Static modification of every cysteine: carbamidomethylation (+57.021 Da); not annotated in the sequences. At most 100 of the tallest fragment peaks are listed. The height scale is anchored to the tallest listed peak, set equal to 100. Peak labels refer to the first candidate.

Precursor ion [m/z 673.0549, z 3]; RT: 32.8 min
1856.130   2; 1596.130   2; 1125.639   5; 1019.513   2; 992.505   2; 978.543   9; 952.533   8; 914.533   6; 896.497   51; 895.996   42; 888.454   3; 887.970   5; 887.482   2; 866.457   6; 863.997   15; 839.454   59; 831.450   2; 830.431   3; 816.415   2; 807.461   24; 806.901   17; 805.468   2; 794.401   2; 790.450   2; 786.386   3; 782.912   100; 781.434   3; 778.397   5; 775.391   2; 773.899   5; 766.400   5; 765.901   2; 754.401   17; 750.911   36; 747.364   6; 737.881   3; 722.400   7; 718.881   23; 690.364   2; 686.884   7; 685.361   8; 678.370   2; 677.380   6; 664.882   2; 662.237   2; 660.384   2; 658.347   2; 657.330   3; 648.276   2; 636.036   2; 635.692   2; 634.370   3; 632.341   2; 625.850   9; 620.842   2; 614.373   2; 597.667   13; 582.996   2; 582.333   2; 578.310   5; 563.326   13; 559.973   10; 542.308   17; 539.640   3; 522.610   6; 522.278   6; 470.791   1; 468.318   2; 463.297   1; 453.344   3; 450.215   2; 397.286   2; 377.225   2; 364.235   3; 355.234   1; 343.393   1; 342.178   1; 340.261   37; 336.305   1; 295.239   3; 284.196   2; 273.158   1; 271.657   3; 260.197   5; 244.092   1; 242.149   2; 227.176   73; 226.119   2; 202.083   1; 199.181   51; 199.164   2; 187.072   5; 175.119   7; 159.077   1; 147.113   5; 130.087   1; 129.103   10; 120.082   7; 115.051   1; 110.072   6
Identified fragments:
* 782.912 = y15++
* 227.176 = b2
* 839.454 = y16++
* 896.497 = y17++ iso1
* 199.181 = a2
* 895.996 = y17++
* 340.261 = b3
* 750.911 = y15-CH4SO++
* 718.881 = y13++
* 754.401 = y14++
* 863.997 = y17-CH4SO++
* 597.667 = y17+++
* 559.973 = y16+++
* 625.850 = y11++
* 978.543 = y8
* 952.533 = y18++
* 722.400 = y14-CH4SO++
* 175.119 = y1
* 686.884 = y13-CH4SO++
* 677.380 = y5
* 187.072 = internal GE
* 578.310 = y4
* 773.899 = y15-H2O++
* 453.344 = b4
* 690.364 = y12++
* 887.482 = y17-NH3++
* 582.333 = y10++
* 450.215 = y3
* 242.149 = internal LGA
* 284.196 = internal LLG
* 355.234 = internal LLGA
* 159.077 = internal GE-CO
* 273.158 = internal SGK
Possible peptides:
  LLLLGAGESGKSTIVKQM[Oxidation]R - confident
Chemical formula: C87H157N25O27S
Mass error: +1.3 ppm
Share of listed intensity explained: 70%
Backbone bonds with an ion: 14 of 18
Precursor neutral mass: 2016.143 Da
Order not fixed by the main ion series: G10-K11, S12-I14, Q17-M18

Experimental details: Organism(s): Homo sapiens. Cleavage enzyme: trypsin. The method of fragmentation was HCD.